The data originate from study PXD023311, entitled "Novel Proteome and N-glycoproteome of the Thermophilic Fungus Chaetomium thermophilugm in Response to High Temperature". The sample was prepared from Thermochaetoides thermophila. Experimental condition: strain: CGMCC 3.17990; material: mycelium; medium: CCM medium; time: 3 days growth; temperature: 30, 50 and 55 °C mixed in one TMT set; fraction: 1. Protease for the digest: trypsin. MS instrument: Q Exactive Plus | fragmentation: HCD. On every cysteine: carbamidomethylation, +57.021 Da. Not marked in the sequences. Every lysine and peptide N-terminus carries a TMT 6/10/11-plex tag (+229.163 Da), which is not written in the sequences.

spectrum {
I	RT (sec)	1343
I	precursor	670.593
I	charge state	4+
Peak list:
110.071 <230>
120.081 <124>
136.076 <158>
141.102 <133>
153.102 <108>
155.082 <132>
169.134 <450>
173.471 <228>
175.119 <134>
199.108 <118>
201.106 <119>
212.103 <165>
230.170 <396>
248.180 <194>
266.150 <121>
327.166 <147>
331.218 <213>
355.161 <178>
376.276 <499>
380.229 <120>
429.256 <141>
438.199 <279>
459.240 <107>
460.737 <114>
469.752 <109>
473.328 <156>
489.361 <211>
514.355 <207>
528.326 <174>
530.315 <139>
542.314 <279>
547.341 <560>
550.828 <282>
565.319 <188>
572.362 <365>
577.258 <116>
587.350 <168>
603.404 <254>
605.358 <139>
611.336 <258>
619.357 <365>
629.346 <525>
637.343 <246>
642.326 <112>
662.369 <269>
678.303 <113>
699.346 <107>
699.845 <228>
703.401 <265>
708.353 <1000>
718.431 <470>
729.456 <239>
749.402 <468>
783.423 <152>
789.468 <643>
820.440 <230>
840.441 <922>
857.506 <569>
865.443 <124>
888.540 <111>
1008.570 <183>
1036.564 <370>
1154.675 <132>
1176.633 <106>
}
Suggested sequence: TPNSPGGPVPMPPAGDSAASDGKN
Confidence: good, 90%
Modifications: only the fixed ones | Formula: C108[13C]8H185N29[15N]2O39S | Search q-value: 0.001 | Source protein: Methionine aminopeptidase (CTHT_0017810, G0S2M9) | Species: Chaetomium thermophilum | Precursor neutral mass: 2678.343 Da | Order not fixed by the main ion series: P2-N3, P5-G6, P8-V9, P10-M11, P12-A18, G22-N24
Marked peaks:
547.341  y3
662.369  y4
749.402  y5
820.440  y6
708.353  y13++
331.218  b1
542.314  b3
629.346  b4
783.423  b6
840.441  b7
1036.564  b9
530.315  y3-NH3
699.346  y13-H2O++
699.845  y13-NH3++
611.336  b4-H2O
1008.570  a9
212.103  internal PGG
266.150  internal PPA
438.199  internal PPAGD
230.170  whole tag